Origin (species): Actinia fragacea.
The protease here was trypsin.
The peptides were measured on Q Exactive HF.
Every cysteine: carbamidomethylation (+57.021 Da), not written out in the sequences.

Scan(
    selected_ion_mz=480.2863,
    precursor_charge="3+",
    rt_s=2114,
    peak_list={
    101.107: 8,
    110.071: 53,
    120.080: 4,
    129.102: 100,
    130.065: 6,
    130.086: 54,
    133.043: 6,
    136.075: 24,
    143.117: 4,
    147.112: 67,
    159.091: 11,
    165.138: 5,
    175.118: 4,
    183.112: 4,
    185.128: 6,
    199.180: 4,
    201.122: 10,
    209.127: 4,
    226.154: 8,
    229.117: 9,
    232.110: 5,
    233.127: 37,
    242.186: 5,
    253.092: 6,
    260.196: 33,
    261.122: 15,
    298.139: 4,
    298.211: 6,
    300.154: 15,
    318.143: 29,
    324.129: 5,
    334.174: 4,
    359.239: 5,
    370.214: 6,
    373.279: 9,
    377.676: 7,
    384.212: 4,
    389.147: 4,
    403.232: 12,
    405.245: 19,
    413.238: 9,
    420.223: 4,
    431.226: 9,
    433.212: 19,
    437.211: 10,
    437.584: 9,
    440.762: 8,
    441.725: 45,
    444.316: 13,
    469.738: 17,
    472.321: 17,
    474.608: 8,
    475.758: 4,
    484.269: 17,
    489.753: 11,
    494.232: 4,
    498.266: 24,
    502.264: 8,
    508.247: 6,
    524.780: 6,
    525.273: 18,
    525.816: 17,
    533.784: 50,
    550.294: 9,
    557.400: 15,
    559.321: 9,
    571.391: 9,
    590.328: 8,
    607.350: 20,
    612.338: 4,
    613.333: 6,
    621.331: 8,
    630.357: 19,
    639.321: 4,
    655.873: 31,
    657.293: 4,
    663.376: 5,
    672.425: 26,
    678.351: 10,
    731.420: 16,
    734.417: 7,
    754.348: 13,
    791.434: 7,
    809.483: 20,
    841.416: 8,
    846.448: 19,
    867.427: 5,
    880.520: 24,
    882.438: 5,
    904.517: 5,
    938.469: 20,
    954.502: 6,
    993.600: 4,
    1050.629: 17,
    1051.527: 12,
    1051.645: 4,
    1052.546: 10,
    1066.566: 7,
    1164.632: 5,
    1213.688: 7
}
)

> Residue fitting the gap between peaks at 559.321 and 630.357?
The observed gap, 71.036, agrees with the residue mass of alanine (A), 71.037.

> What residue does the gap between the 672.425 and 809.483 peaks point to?
Taking the difference yields 137.058, in agreement with histidine (H), residue mass 137.059.

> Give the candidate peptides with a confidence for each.
1) KPYGIAHDIALLK (0.99)

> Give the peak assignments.
101.107 = a1, 110.071 = imm H, 129.102 = y1-H2O, 130.086 = y1-NH3, 136.075 = imm Y, 147.112 = y1, 185.128 = IA internal, 201.122 = DI-CO internal, 209.127 = b2-NH3, 226.154 = b2, 229.117 = DI internal, 233.127 = PY-CO internal, 242.186 = y2-H2O, 253.092 = HD internal, 260.196 = y2, 261.122 = PY internal, 298.211 = IAL internal, 300.154 = DIA internal, 318.143 = PYG internal, 324.129 = AHD internal, 334.174 = YGI internal, 373.279 = y3, 384.212 = b7^2, 405.245 = y7^2, 413.238 = DIAL internal, 431.226 = PYGI internal, 433.212 = b8-NH3^2, 437.211 = IAHD internal, 437.584 = y12^3, 440.762 = y8^2, 441.725 = b8^2, 444.316 = y4, 474.608 = precursor-NH3^3, 489.753 = b9-NH3^2, 498.266 = b9^2, 502.264 = PYGIA internal, 524.780 = b10-H2O^2, 525.273 = b10-NH3^2, 525.816 = y10^2, 533.784 = b10^2, 557.400 = y5, 559.321 = b5, 590.328 = b11^2, 607.350 = y11^2, 613.333 = b6-NH3, 630.357 = b6, 639.321 = PYGIAH internal, 655.873 = y12^2, 672.425 = y6, 809.483 = y7, 880.520 = y8, 882.438 = b8, 993.600 = y9, 1050.629 = y10, 1066.566 = b10, 1213.688 = y11